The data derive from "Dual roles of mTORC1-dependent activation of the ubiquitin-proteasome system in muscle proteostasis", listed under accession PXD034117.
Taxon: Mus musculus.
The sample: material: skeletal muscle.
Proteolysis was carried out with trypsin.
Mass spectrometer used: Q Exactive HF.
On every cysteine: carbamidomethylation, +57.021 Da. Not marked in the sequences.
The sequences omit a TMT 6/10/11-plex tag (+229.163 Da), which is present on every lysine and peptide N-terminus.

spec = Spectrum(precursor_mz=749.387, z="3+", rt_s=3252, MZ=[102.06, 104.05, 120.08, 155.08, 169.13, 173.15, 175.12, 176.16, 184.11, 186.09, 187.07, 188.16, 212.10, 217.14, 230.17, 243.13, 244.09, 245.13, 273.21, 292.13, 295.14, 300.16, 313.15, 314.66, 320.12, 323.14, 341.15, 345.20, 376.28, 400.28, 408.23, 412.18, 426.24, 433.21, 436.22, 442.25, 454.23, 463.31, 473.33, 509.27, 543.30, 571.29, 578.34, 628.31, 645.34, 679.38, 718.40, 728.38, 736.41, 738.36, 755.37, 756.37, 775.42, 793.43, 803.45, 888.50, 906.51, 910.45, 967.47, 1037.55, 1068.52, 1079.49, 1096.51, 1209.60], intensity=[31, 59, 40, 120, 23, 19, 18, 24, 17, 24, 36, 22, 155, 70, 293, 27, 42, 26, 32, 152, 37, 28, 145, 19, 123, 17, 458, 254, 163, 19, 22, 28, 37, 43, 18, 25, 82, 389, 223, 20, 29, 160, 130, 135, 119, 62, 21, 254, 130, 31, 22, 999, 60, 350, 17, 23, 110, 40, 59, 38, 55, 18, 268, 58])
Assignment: DPEGQPGGELMLGGTDSK (99%)
Modified residues: only the fixed ones | Explained intensity: 81% | Backbone bonds with an ion: 16 of 17 | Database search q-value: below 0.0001 | Measured neutral mass: 2245.139 Da | Residues the ladder does not order: P6-G7
Peak identities: 102.06 (imm(E)); 104.05 (imm(M)); 155.08 (internal-PG); 186.09 (internal-GQ); 187.07 (internal-EG); 212.10 (internal-PGG); 217.14 (internal-LM-CO); 230.17 (tag ion); 243.13 (internal-EL); 244.09 (internal-GGE); 245.13 (internal-LM); 300.16 (internal-GEL); 341.15 (internal-PGGE); 345.20 (b1+); 376.28 (y1+); 412.18 (internal-PEGQ); 442.25 (b2+); 454.23 (internal-PGGEL); 463.31 (y2+); 543.30 (a3+); 571.29 (b3+); 578.34 (y3+); 628.31 (b4+); 679.38 (y4+); 718.40 (y5-H2O+); 728.38 (a5+); 736.41 (y5+); 738.36 (b5-H2O+); 756.37 (b5+); 775.42 (y6-H2O+); 793.43 (y6+); 888.50 (y7-H2O+); 906.51 (y7+); 910.45 (b7+); 967.47 (b8+); 1037.55 (y8+); 1068.52 (a9+); 1079.49 (b9-NH3+); 1096.51 (b9+); 1209.60 (b10+)